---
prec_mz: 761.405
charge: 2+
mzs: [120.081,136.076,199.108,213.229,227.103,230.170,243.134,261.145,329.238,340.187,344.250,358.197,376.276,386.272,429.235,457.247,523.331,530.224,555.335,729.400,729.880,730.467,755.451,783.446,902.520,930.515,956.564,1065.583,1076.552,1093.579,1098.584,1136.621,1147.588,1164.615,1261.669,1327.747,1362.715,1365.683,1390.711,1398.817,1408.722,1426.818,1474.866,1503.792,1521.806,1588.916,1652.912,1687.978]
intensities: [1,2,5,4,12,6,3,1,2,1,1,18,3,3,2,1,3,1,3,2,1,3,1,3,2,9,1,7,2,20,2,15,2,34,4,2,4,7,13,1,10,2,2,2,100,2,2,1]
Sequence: (tmt)-RHPYFYAPEL (secure)
Calculated mass: 1520.7979 Da
Matched intensity: 78%
Cleavages seen: 8 of 9
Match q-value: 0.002
Cleavage: one end was not made by the enzyme
Assigned peaks: Imm-F at 120.081, Imm-Y at 136.076, tag ion at 230.170, y2-H2O at 243.134, y2 at 261.145, y3-H2O at 340.187, y3 at 358.197, b1 at 386.272, y4 at 429.235, b5-NH3(2+) at 457.247, b2 at 523.331, a4 at 755.451, b4 at 783.446, a5 at 902.520, b5 at 930.515, a6 at 1065.583, b6-NH3 at 1076.552, b6 at 1093.579, a7 at 1136.621, b7-NH3 at 1147.588, b7 at 1164.615, b8 at 1261.669, a9 at 1362.715, b9 at 1390.711, parent at 1521.806

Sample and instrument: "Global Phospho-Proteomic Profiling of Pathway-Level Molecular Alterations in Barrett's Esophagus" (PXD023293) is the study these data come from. Sample organism: Homo sapiens. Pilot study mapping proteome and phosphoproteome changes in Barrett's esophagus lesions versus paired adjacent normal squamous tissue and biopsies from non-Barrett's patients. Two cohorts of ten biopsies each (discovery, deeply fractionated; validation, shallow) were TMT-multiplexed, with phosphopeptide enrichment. Conditions of this sample: material: esophageal biopsy; multiplexed: Barrett's esophagus, paired adjacent normal and non-Barrett's control biopsies. Enzymatic digestion was performed using trypsin. Acquired on Q Exactive HF-X. The software merged each recognised isotope cluster into one peak at charge 1.